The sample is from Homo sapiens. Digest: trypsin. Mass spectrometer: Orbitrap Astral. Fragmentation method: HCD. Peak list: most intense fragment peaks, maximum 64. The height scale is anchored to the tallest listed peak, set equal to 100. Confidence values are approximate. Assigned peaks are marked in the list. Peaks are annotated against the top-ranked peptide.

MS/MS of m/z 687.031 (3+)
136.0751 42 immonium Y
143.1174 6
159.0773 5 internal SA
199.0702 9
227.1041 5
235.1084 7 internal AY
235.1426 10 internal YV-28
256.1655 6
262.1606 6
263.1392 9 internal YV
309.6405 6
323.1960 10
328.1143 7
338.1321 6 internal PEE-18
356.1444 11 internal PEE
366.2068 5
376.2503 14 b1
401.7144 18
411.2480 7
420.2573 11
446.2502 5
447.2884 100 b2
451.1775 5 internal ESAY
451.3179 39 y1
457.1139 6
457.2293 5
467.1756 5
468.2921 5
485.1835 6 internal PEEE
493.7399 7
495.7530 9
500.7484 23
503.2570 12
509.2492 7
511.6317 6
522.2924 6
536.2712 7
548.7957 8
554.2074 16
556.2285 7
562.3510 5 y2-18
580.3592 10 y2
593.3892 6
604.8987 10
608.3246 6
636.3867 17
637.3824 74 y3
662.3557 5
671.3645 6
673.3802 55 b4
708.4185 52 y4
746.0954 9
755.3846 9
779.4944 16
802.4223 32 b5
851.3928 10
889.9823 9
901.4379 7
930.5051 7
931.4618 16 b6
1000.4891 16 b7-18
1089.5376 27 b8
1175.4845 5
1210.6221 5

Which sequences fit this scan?
1) (tmtpro)-AAPEEESAYVAGEK(tmtpro) (high)

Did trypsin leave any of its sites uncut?
No site was missed.

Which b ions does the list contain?
b1, b2, b4, b5, b6 and b8.